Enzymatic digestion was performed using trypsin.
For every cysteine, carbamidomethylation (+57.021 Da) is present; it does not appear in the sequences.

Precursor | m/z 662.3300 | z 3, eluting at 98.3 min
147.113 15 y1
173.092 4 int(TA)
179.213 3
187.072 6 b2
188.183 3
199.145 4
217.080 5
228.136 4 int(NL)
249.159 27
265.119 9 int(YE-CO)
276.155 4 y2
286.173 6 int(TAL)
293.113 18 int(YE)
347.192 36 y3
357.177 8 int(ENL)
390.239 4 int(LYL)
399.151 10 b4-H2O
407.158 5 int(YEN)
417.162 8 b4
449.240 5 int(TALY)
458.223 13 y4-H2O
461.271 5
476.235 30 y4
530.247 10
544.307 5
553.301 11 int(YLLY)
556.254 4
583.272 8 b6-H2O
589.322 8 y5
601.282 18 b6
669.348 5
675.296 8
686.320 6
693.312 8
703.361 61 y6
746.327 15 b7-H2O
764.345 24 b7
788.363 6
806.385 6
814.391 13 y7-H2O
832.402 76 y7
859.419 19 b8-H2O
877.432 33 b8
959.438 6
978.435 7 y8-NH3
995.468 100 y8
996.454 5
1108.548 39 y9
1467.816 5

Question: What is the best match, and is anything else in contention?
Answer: AN(deam)ETALYLLYENLEAEK
Confidence in the match: 98%
Runners-up: none

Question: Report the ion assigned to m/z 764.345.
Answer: It is b7 at m/z 764.345: the first 7 residues (ANETALY), charge 1+.

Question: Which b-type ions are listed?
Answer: b2, b4, b6, b7 and b8.

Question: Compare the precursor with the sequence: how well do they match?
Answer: Expected m/z 662.3298; deviation +0.2 ppm.

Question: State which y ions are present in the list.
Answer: y1, y2, y3, y4, y5, y6, y7, y8 and y9.